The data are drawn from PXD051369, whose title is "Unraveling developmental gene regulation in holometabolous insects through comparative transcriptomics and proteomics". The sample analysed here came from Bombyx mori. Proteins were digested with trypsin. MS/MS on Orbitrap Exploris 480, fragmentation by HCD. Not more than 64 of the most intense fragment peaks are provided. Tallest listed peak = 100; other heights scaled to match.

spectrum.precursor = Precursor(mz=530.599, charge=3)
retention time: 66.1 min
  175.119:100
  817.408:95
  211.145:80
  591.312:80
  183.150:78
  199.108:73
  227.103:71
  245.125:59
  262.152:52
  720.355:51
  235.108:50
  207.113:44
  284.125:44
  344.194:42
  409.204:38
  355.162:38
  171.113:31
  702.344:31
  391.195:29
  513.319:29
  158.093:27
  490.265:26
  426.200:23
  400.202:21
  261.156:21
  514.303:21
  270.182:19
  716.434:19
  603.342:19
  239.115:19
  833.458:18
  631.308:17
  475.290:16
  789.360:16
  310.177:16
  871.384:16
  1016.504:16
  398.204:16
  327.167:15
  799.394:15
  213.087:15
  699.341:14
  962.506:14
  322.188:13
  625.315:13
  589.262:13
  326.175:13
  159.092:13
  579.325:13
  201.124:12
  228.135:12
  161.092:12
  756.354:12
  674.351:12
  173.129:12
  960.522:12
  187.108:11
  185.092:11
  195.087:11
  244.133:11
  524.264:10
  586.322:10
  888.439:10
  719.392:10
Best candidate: YALPEGAAPETVESR
Confidence: almost certain
Mods: none
Elemental formula: C69H108N18O25
Theoretical neutral mass: 1588.7733 Da
Share of listed intensity explained: 68%
Bond coverage: 11 of 14
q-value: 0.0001
Residues the ladder does not order: Y1-A2, L3-E5
Fragment annotation:
175.119	y1
817.408	y7
211.145	LP internal
591.312	y5
183.150	LP-CO internal
199.108	PE-CO internal
227.103	PE internal
245.125	y2-NH3
262.152	y2
720.355	y6
235.108	b2
207.113	a2
284.125	PEG internal
409.204	y7++
355.162	PEGA internal
702.344	b7
391.195	y3
158.093	y1-NH3
490.265	y4
426.200	PEGAA internal
400.202	y7-H2O++
631.308	b6
1016.504	y10
799.394	y7-H2O
201.124	TV internal
674.351	a7
173.129	TV-CO internal
888.439	y8